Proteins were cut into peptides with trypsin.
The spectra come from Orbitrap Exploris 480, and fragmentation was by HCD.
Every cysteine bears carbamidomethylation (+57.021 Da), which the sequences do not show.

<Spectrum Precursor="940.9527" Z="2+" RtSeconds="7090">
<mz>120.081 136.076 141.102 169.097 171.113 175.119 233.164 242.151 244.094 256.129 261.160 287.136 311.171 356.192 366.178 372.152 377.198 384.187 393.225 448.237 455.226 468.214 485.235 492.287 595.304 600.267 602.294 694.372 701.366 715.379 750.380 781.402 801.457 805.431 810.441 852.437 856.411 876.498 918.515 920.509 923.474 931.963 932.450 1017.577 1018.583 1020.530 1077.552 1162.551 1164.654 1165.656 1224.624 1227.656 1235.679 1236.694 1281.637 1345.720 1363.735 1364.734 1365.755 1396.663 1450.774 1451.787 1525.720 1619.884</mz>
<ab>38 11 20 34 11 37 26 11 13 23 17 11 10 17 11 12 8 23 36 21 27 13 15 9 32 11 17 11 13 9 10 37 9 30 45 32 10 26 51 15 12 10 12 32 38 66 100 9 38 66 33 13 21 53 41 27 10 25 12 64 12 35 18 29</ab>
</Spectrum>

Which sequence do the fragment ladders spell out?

For the precursor at m/z 940.9527 in charge state 2+, the neutral mass is 1879.891 Da.

The y ladder begins at 19.018 (water plus a proton) and is read from the C-terminus:
y1 175.119: +156.101 = R
y3 377.198: +202.079 = a gap that fits A + M, or T + T (order open)
y4 448.237: +71.039 = A
y5 595.304: +147.067 = F
y6 694.372: +99.068 = V
y7 781.402: +87.030 = S
y8 852.437: +71.035 = A
y9 923.474: +71.037 = A
y10 1020.530: +97.056 = P
y11 1077.552: +57.022 = G
y12 1224.624: +147.072 = F
y13 1281.637: +57.013 = G
y14 1396.663: +115.026 = tentatively D
y15 1525.720: +129.057 = E
What is left from the last y ion to MH+: 355.18 = a stretch of undetermined residues

b series (read from the N-terminus; start 1.007, a proton):
b2 171.113: +170.106 = a gap that fits A + V, or G + L/I (order open)
b3 242.151: +71.038 = A
b4 356.192: +114.041 = N
b5 485.235: +129.043 = E
b6 600.267: +115.032 = tentatively D

These steps get as far as {170.106}ANE{115.032}GFGPAASVFA{202.079}R, leaving the gaps open.

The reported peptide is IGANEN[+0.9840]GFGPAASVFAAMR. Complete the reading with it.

IG weighs 170.106, for the gap of 170.106.
N[+0.9840] weighs 115.027, for the gap of 115.032.
AM weighs 202.078, for the gap of 202.079.
Peptide mass: 1879.889 Da (calculated).

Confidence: 99%
Fragment matches:
Imm-F: 120.081
internal PA-CO: 141.102
internal PA: 169.097
b2: 171.113
y1: 175.119
b3: 242.151
internal NE: 244.094
b4: 356.192
internal GANE: 372.152
y3: 377.198
y4: 448.237
b5-NH3: 468.214
b5: 485.235
y5: 595.304
b6: 600.267
y6: 694.372
y7: 781.402
y8: 852.437
y9: 923.474
parent-H2O++: 931.963
parent-NH3++: 932.450
y10: 1020.530
y11: 1077.552
y12: 1224.624
y13: 1281.637
y14: 1396.663
y15: 1525.720